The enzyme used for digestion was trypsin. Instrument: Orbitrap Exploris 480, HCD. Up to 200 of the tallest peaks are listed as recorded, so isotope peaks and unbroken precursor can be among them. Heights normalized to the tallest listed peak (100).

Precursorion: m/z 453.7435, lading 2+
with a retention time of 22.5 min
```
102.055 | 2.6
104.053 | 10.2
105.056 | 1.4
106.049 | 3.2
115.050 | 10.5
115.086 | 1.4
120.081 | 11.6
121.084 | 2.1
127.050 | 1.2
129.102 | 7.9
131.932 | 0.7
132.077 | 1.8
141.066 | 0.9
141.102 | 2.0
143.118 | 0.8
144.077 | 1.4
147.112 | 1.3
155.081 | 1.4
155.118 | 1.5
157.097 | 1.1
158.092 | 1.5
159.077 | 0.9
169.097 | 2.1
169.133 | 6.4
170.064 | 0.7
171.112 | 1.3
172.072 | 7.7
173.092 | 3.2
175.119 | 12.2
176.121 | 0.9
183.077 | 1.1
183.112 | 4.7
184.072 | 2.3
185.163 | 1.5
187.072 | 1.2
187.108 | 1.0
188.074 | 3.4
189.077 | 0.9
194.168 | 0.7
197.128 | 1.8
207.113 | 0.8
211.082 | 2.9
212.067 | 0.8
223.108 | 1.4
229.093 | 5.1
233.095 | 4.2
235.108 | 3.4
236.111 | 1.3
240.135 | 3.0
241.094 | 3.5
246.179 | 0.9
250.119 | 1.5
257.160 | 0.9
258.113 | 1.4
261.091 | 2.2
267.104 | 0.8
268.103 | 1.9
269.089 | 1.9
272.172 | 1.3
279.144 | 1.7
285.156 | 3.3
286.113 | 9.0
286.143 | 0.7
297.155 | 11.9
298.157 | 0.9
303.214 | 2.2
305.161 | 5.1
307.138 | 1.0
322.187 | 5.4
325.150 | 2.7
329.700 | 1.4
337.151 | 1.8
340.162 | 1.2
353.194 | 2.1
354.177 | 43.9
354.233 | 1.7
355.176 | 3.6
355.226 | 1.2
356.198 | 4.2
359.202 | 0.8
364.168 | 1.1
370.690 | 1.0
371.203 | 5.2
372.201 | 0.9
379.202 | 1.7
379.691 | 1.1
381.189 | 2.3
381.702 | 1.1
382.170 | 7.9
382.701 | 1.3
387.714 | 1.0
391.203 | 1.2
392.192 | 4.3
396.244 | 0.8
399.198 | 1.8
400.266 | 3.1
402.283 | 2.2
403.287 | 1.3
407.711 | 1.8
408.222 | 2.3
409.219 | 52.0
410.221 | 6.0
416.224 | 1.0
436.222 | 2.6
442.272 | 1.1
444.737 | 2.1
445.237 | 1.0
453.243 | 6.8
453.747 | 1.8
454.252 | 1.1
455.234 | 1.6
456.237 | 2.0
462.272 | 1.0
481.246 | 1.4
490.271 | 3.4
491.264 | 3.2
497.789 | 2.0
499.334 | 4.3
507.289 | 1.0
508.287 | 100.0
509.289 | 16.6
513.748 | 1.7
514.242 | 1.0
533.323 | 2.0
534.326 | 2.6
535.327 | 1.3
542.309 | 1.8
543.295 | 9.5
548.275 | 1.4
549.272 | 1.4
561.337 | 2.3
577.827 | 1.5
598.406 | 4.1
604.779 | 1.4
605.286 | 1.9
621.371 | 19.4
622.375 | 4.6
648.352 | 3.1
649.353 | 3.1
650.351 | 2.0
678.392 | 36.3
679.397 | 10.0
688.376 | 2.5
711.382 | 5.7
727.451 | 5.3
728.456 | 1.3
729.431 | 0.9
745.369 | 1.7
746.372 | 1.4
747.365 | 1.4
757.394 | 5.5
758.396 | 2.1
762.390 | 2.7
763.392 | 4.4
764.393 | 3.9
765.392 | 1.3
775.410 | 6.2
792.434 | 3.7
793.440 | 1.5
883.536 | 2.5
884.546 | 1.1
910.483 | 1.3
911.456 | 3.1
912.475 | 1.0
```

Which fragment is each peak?
175.119 is y1 +R, 322.187 is y2 +F, 409.219 is y3 +S, 508.287 is y4 +V, 621.371 is y5 +L, 678.392 is y6 +G, 792.434 is y7 +N, 115.050 is b2 +GG, 229.093 is b3 +N, 286.113 is b4 +G, 399.198 is b5 +L, 158.092 is y1-NH3, 305.161 is y2-NH3, 392.192 is y3-NH3, 491.264 is y4-NH3, 775.410 is y7-NH3, 387.714 is y7-H2O 2+, 416.224 is y8-H2O 2+, 211.082 is b3-H2O, 212.067 is b3-NH3, 268.103 is b4-H2O, 269.089 is b4-NH3, 381.189 is b5-H2O, 382.170 is b5-NH3, 371.203 is a5, 444.737 is prec-H2O 2+, 143.118 is internal GL-CO, 144.077 is internal GN-CO, 169.097 is internal VS-H2O, 171.112 is internal GL, 172.072 is internal GN, 187.108 is internal VS, 207.113 is internal SF-CO, 235.108 is internal SF, 285.156 is internal NGL, 120.081 is imm(F), 121.084 is imm(F) isotope, 176.121 is y1 isotope, 236.111 is internal SF isotope, 410.221 is y3 isotope, 445.237 is prec-H2O 2+ isotope, 509.289 is y4 isotope, 622.375 is y5 isotope, 679.397 is y6 isotope, 793.440 is y7 isotope

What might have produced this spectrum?
  GGNGLVSFR: almost certain, 99%
Further peaks fit a co-eluting peptide: VKFVSPAAEGVEVVKPR [z=4] - 272.172 is y2, 400.266 is y3, 499.334 is y4, 561.337 is b5, 598.406 is y5, 729.431 is b7, 883.536 is y8